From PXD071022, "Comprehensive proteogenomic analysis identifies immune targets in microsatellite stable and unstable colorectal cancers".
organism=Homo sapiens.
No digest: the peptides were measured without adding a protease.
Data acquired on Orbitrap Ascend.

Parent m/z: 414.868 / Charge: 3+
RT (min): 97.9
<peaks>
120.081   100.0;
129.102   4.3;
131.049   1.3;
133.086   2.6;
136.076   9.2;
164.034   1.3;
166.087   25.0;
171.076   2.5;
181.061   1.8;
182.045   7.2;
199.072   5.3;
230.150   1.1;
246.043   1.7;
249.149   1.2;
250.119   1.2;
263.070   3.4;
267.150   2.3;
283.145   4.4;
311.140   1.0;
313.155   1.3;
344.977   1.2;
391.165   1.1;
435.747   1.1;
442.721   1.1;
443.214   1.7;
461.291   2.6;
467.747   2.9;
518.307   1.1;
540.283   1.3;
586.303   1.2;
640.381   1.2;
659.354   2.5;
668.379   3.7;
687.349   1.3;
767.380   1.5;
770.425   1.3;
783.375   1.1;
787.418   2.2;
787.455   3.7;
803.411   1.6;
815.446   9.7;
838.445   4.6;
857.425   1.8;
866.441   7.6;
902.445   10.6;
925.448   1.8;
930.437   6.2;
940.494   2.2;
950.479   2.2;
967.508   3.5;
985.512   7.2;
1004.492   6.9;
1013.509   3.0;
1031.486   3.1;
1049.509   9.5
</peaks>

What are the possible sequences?
* DM(ox)KTKYFFF (almost certain, 99%)

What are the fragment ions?
y1 = 166.09, y2 = 313.16, b2 = 263.07, b3 = 391.17, b6 = 783.38, b7 = 930.44, b2-64 = 199.07, b7-64 = 866.44, b8-64 = 1013.51, a7 = 902.45, int(KT) = 230.15, int(YF-28) = 283.15, int(YF) = 311.14, int(TKYF) = 540.28, int(KYFF) = 586.30, immonium F = 120.08, immonium Y = 136.08

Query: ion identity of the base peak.
m/z: 120.081 | Ion: immonium F | Description: the immonium ion of phenylalanine